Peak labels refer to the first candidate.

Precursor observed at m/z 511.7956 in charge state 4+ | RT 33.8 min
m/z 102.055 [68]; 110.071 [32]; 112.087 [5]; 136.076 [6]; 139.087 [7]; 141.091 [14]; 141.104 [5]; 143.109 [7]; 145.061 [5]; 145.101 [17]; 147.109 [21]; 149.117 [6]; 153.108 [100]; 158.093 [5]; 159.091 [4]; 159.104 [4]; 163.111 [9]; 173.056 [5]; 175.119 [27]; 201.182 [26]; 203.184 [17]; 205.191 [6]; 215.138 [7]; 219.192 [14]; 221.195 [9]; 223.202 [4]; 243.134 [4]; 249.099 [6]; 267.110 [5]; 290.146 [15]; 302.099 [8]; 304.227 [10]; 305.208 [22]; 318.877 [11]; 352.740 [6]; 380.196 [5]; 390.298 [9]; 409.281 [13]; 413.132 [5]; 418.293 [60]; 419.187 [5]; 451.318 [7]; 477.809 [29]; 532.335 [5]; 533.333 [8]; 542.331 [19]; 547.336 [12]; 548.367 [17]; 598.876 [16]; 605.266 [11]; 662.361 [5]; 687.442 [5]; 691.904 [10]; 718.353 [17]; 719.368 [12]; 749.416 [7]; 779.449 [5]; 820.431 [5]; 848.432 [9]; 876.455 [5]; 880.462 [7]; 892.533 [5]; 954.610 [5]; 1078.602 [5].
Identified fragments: 451.318 = y1+ | 548.367 = y2+ | 352.740 = y3++ | 409.281 = y4++ | 954.610 = y5+ | 477.809 = y5++ | 318.877 = y5+++ | 542.331 = y6++ | 598.876 = y7++ | 691.904 = y9++ | 749.416 = y10++ | 418.293 = b1+ | 547.336 = b2+ | 662.361 = b3+ | 848.432 = b5+ | 687.442 = y3-NH3+ | 533.333 = y6-H2O++ | 390.298 = a1+ | 820.431 = a5+ | 302.099 = int. EN(+0.98)G | 102.055 = immonium E | 110.071 = immonium H | 112.087 = immonium R-NH3
Ranking:
1) (+304.21)-LEN(+0.98)GELEHIRPK(+304.21) [99%]
Formula: C76[13C]14H150N24[15N]2O27 | Monoisotopic mass: 2043.1574 Da | Error: -2.0 ppm | Intensity explained: 44% | Measured neutral mass: 2043.153 Da | Residues the ladder does not order: G4-E5

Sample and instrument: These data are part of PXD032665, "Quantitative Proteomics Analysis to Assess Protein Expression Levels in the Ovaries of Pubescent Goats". organism=Capra hircus. enzyme=trypsin. Mass spectrometer: Q Exactive HF.